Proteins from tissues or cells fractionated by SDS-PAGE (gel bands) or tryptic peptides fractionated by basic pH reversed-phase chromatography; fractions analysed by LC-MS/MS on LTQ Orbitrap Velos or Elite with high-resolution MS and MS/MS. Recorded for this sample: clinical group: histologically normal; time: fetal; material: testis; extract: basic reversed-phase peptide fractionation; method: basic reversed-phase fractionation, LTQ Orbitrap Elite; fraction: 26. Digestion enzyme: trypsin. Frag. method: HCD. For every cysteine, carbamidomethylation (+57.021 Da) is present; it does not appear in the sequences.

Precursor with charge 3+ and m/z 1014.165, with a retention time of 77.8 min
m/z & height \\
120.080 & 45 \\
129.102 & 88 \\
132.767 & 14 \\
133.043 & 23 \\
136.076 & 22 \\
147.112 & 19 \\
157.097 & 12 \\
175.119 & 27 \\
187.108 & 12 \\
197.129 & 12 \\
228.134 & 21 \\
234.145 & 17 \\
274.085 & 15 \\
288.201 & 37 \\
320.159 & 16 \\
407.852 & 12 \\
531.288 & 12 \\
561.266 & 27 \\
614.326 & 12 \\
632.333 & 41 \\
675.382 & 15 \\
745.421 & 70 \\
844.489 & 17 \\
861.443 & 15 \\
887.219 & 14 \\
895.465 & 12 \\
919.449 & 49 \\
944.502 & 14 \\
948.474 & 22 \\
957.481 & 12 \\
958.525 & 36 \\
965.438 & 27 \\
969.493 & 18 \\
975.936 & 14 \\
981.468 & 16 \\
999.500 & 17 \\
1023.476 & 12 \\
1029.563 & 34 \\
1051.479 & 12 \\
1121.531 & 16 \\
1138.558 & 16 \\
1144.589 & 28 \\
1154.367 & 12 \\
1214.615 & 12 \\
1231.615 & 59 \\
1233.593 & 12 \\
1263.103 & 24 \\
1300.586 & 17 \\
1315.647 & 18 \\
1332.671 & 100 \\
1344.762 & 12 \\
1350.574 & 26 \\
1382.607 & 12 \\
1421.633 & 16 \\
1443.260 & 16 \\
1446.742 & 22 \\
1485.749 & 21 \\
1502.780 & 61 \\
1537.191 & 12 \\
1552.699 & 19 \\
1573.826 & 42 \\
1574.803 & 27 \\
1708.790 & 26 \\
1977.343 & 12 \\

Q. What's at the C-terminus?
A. R, arginine.

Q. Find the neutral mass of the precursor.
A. Subtract 1.00728 from the m/z and multiply the result by 3: 3039.473 Da.

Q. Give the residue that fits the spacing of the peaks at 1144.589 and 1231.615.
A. gap=87.026; residue=serine (S); residue mass=87.032

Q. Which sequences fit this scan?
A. (carb)-IYKLNEDMACSVAGITSDANVLTNELR (confidence 0.99)

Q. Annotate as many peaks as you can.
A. y1 at 175.119, y2 at 288.201, y4 at 531.288, y5 at 632.333, y6 at 745.421, y7 at 844.489, y8 at 958.525, y9 at 1029.563, y10 at 1144.589, y11 at 1231.615, y12 at 1332.671, y14 at 1502.780, y15 at 1573.826, b1 at 157.097, b2 at 320.159, b5 at 675.382, b7 at 919.449, b9 at 1121.531, b9++ at 561.266, b15 at 1708.790, y5-H2O at 614.326, y11-NH3 at 1214.615, y12-NH3 at 1315.647, y14-NH3 at 1485.749, b11-H2O at 1350.574, a1 at 129.102, internal SV at 187.108, internal LN at 228.134, imm. C(cam) at 133.043, imm. Y at 136.076

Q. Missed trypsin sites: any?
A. The enzyme failed to cut after K3, giving a count of 1.

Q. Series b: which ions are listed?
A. b1, b2, b5, b7, b9 and b15.

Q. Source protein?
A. Proteasome subunit alpha type-4 (PSMA4, P25789), residues 65 to 91.

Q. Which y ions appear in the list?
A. y1, y2, y4, y5, y6, y7, y8, y9, y10, y11, y12, y14 and y15.